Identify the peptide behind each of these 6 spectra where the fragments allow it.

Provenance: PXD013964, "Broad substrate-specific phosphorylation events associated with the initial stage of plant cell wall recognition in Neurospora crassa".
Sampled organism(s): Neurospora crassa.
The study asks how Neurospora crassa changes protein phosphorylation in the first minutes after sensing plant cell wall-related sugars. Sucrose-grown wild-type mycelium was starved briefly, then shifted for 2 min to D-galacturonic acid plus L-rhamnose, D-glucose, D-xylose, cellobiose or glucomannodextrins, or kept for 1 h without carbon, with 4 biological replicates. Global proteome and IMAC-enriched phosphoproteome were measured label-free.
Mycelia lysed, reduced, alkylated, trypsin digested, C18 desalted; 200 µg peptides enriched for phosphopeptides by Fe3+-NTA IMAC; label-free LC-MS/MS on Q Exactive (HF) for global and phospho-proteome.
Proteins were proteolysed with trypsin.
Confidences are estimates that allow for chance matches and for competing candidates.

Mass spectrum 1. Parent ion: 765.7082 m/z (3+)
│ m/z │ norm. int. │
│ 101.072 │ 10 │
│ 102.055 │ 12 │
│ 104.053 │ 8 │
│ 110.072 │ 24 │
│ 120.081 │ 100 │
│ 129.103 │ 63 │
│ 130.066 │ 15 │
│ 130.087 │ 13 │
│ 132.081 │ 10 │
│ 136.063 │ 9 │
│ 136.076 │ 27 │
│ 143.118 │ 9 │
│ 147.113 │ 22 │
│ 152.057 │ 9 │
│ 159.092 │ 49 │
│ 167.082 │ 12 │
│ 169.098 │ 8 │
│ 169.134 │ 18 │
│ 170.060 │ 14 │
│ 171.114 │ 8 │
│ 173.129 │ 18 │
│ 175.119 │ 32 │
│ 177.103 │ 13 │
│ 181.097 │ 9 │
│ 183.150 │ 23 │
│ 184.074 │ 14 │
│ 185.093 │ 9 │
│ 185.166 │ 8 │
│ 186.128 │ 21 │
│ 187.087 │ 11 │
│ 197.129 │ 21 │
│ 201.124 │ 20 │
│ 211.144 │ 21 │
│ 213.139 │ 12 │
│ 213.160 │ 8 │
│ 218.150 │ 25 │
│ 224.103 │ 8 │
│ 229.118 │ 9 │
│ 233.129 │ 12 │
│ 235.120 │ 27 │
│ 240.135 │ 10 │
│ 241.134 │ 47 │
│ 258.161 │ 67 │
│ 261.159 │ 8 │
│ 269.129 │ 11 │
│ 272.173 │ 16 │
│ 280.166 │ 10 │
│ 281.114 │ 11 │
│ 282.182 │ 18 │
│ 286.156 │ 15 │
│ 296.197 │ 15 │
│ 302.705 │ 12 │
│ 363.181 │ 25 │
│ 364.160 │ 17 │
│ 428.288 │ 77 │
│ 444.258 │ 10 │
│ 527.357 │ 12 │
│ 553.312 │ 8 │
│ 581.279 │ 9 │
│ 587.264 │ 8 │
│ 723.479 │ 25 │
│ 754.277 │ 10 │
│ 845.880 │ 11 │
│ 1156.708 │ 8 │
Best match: WVC(cam)TEPHEPGS(ph)PLPVVPLAK as its M+2 isotope (90%)
Mods: carbamidomethylation on C3 and phosphorylation on S11 | Molecular formula: C102H158N25O31PS | Stretches of unproven order: W1-V2, C3-L13, P14-V15, P17-L18
Peak annotations: 147.113 is y1 | 218.150 is y2 | 428.288 is y4 | 527.357 is y5 | 723.479 is y7 | 286.156 is b2 | 129.103 is y1-H2O | 130.087 is y1-NH3 | 201.124 is y2-NH3 | 1156.708 is y12-H3PO4 | 258.161 is a2 | 282.182 is int. PLA | 296.197 is int. PVV | 364.160 is int. EPH | 102.055 is immonium E | 110.072 is immonium H | 159.092 is immonium W

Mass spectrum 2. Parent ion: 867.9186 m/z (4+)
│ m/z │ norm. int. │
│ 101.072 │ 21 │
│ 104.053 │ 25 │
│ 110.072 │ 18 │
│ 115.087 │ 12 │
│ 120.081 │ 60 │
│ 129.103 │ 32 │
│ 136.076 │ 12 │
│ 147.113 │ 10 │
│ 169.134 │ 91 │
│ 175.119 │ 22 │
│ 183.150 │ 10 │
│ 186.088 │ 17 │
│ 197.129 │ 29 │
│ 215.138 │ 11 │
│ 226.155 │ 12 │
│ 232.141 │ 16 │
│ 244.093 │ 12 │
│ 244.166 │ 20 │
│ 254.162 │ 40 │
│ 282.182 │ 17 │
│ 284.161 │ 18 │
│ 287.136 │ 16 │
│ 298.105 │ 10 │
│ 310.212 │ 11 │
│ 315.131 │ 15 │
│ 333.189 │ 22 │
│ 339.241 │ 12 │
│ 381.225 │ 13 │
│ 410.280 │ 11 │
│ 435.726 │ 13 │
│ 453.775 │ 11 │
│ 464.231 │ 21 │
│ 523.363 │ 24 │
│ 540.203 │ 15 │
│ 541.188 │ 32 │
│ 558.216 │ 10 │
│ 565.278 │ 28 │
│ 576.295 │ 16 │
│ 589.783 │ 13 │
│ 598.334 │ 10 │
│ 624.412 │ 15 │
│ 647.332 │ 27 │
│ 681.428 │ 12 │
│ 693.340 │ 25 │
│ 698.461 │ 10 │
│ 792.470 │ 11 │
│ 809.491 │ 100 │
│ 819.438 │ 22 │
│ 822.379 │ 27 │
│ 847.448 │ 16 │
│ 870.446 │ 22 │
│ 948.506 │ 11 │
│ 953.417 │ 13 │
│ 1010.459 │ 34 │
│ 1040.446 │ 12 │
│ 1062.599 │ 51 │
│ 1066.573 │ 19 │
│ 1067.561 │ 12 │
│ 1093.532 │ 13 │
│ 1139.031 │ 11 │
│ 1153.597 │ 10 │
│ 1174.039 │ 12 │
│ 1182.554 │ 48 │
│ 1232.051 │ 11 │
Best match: KPIAITGQPVSGSLPRPPTSSGMS(ph)SMEQTMTGR as its M+2 isotope (50%); alternatively KPIAITGQPVSGSLPRPPTSS(ph)GMSSMEQTMTGR as its M+2 isotope (15%); alternatively KPIAITGQPVSGSLPRPPTS(ph)SGMSSMEQTMTGR as its M+2 isotope (15%); alternatively KPIAITGQPVSGSLPRPPT(ph)SSGMSSMEQTMTGR as its M+2 isotope (5%)
The peaks do not settle the modification site.
Peak annotations under the best match: 175.119 is y1 | 232.141 is y2 | 333.189 is y3 | 464.231 is y4 | 565.278 is y5 | 693.340 is y6 | 822.379 is y7 | 953.417 is y8 | 1040.446 is y9 | 226.155 is b2 | 339.241 is b3 | 410.280 is b4 | 523.363 is b5 | 624.412 is b6 | 681.428 is b7 | 809.491 is b8 | 453.775 is b9 2+ | 1010.459 is y19-H3PO4 2+ | 1139.031 is y22-H3PO4 2+ | 1182.554 is y23-H3PO4 2+ | 197.129 is b4-NH3 2+ | 792.470 is b8-NH3 | 186.088 is int. GQ | 215.138 is int. IT | 254.162 is int. PR | 282.182 is int. PIA | 284.161 is int. PVS | 287.136 is int. TGQ | 101.072 is immonium Q | 104.053 is immonium M

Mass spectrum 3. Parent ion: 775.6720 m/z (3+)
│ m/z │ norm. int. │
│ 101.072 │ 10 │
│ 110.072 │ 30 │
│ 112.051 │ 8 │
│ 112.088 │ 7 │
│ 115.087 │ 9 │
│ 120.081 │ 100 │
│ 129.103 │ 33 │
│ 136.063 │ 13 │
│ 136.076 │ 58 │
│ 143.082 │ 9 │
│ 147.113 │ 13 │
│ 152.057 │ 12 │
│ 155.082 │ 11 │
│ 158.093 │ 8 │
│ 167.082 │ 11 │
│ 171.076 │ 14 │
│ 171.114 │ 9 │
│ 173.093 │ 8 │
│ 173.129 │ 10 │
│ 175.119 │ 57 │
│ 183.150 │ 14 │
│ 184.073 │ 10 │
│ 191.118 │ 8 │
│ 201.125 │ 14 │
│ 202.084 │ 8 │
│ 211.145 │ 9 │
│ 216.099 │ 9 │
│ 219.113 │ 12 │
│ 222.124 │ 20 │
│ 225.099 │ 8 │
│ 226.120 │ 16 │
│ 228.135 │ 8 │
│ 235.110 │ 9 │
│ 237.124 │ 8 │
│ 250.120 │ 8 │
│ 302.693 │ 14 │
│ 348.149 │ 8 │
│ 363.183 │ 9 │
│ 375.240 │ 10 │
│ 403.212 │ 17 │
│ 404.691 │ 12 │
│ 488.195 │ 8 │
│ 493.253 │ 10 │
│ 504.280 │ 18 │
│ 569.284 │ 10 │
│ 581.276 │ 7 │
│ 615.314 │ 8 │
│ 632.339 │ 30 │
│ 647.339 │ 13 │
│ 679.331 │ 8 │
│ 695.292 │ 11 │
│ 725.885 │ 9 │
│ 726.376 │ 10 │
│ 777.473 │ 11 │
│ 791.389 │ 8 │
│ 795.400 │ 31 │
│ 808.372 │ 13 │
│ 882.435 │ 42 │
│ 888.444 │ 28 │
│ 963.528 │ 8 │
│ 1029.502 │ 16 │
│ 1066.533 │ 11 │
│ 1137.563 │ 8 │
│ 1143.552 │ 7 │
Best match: YTHS(ph)HSISTSNFSYQETVR as its M+1 isotope (45%); alternatively YTHSHS(ph)ISTSNFSYQETVR as its M+1 isotope (30%); alternatively YT(ph)HSHSISTSNFSYQETVR as its M+1 isotope (20%)
The peaks do not settle the modification site.
Peak annotations under the best match: 175.119 is y1 | 375.240 is y3 | 504.280 is y4 | 632.339 is y5 | 795.400 is y6 | 882.435 is y7 | 1029.502 is y8 | 1143.552 is y9 | 158.093 is y1-NH3 | 615.314 is y5-NH3 | 695.292 is b6-H3PO4 | 348.149 is b6-H3PO4 2+ | 808.372 is b7-H3PO4 | 404.691 is b7-H3PO4 2+ | 488.195 is b8-H2O 2+ | 237.124 is a2 | 173.129 is int. SI-CO | 184.073 is int. SN-H2O | 201.125 is int. SI | 202.084 is int. SN | 225.099 is int. HS | 235.110 is int. FS | 101.072 is immonium Q | 110.072 is immonium H | 112.088 is immonium R-NH3 | 120.081 is immonium F | 136.076 is immonium Y

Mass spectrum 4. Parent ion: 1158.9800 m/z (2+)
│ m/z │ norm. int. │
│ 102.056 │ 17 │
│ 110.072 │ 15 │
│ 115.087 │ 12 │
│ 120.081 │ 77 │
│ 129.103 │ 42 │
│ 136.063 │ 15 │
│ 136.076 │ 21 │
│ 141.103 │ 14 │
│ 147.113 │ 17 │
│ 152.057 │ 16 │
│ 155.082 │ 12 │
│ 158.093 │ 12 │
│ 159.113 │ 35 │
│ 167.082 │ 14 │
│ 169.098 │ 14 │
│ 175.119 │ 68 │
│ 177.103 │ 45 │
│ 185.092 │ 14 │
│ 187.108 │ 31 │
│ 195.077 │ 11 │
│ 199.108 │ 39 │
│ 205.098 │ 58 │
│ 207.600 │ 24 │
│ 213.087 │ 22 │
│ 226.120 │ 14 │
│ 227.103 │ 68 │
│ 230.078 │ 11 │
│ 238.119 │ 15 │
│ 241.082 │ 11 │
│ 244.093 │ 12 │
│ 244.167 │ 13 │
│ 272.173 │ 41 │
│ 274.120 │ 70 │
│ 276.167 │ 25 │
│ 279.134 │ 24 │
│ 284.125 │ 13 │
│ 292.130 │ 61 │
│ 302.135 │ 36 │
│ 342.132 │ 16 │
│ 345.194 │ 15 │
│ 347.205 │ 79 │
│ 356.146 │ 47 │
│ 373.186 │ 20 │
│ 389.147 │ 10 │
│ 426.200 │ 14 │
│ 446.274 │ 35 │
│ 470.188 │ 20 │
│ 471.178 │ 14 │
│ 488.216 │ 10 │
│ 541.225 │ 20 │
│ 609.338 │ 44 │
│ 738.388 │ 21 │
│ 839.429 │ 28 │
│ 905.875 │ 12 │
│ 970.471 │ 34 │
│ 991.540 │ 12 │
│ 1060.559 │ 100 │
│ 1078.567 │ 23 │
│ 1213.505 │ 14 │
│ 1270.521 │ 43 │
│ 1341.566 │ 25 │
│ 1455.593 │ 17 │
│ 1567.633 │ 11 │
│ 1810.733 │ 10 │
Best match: GFSVDPEENAGY(ph)MTEYVATR as its M+1 isotope (99%)
Mods: phosphorylation on Y12 | Molecular formula: C97H143N24O38PS | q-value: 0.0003 | Stretches of unproven order: G1-F2, V4-D5, P6-E8
Peak annotations: 175.119 is y1 | 276.167 is y2 | 347.205 is y3 | 446.274 is y4 | 609.338 is y5 | 738.388 is y6 | 839.429 is y7 | 970.471 is y8 | 1213.505 is y9 | 1270.521 is y10 | 1341.566 is y11 | 1455.593 is y12 | 1810.733 is y15 | 905.875 is y15 2+ | 205.098 is b2 | 292.130 is b3 | 158.093 is y1-NH3 | 1567.633 is y13-NH3 | 274.120 is b3-H2O | 373.186 is b4-H2O | 488.216 is b5-H2O | 177.103 is a2 | 159.113 is int. SV-CO | 169.098 is int. SV-H2O | 185.092 is int. DP-CO | 187.108 is int. SV | 199.108 is int. PE-CO | 213.087 is int. DP | 227.103 is int. PE | 244.093 is int. EN | 284.125 is int. SVD-H2O | 302.135 is int. SVD | 342.132 is int. DPE | 356.146 is int. PEE | 470.188 is int. PEEN | 541.225 is int. PEENA | 102.056 is immonium E | 120.081 is immonium F | 136.076 is immonium Y

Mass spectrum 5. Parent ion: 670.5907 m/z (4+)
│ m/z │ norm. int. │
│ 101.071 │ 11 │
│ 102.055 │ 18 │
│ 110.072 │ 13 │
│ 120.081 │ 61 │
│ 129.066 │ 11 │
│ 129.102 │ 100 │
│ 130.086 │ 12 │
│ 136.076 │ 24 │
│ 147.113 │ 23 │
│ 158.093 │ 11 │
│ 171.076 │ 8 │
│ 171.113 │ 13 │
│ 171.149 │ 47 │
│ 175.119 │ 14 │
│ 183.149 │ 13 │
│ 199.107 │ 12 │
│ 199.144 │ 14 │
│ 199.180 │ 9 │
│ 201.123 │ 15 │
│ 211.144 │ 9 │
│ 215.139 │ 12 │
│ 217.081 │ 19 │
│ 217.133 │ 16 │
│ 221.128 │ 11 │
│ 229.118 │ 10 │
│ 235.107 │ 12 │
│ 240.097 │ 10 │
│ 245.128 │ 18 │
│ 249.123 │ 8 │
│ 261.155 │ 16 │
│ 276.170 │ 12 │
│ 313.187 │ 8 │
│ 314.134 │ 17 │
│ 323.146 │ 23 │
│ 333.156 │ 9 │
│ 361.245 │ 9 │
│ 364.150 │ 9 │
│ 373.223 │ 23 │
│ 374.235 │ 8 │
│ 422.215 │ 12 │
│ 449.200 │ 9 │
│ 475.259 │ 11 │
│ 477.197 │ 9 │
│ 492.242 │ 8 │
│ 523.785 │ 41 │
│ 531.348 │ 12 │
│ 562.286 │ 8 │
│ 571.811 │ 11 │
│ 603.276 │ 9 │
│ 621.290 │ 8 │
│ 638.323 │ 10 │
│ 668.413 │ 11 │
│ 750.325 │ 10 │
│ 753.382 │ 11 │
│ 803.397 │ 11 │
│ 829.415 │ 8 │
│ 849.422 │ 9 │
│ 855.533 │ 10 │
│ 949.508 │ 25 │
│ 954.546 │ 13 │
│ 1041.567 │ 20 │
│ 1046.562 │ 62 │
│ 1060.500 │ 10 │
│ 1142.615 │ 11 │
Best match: VKEMDSLEQITDFTSGTQHGLTLK as its M+1 isotope (90%)
Mods: none | Molecular formula: C115H188N30O41S | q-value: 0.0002 | Stretches of unproven order: V1-D5, S6-L7, E8-Q9, T11-F13, G16-Q18, G20-L21, T22-L23
Peak annotations: 147.113 is y1 | 361.245 is y3 | 531.348 is y5 | 668.413 is y6 | 954.546 is y9 | 1041.567 is y10 | 1142.615 is y11 | 571.811 is y11 2+ | 753.382 is y14 2+ | 603.276 is b5 | 803.397 is b7 | 1060.500 is b9 | 129.102 is y1-H2O | 130.086 is y1-NH3 | 211.144 is b2-NH3 | 323.146 is int. QHG | 364.150 is int. TDF | 101.071 is immonium Q | 102.055 is immonium E | 110.072 is immonium H | 120.081 is immonium F

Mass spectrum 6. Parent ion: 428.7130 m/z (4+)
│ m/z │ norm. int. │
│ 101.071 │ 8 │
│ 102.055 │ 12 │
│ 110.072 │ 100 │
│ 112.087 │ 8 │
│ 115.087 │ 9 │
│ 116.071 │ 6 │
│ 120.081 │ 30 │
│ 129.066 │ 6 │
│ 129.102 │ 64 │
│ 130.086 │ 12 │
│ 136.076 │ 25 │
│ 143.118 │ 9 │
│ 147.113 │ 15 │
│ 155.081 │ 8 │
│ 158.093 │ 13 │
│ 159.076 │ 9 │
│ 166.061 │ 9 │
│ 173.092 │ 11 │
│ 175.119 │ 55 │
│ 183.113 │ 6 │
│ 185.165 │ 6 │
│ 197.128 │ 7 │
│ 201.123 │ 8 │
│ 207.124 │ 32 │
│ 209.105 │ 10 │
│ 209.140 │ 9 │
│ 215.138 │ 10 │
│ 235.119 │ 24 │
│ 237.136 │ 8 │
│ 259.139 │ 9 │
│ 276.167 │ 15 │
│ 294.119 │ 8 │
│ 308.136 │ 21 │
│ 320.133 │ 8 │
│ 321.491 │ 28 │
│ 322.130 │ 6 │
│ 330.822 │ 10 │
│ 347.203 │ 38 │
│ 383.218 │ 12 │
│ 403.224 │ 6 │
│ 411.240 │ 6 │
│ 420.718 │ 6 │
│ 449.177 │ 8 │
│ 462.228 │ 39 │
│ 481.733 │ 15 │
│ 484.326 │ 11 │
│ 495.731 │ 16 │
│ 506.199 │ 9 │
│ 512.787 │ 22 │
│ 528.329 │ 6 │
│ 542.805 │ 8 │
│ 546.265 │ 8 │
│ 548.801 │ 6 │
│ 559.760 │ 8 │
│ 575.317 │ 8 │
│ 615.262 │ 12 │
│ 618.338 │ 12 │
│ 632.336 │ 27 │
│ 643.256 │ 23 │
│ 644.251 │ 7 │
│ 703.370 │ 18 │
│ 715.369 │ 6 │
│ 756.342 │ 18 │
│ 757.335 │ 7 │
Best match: EAHEGHLPHAGLDATR as its M+1 isotope (99%)
Mods: none | Molecular formula: C72H111N25O24 | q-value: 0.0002 | Stretches of unproven order: E1-P8
Peak annotations: 175.119 is y1 | 276.167 is y2 | 347.203 is y3 | 462.228 is y4 | 575.317 is y5 | 632.336 is y6 | 703.370 is y7 | 420.718 is y8 2+ | 158.093 is y1-NH3 | 259.139 is y2-NH3 | 320.133 is b3-H2O | 449.177 is b4-H2O | 506.199 is b5-H2O | 643.256 is b6-H2O | 322.130 is b6-H2O 2+ | 756.342 is b7-H2O | 495.731 is b9-H2O 2+ | 559.760 is b11-H2O 2+ | 102.055 is a1 | 173.092 is a2 | 101.071 is int. AG-CO | 129.066 is int. AG | 207.124 is int. PH-CO | 209.105 is int. AH | 235.119 is int. PH | 110.072 is immonium H | 112.087 is immonium R-NH3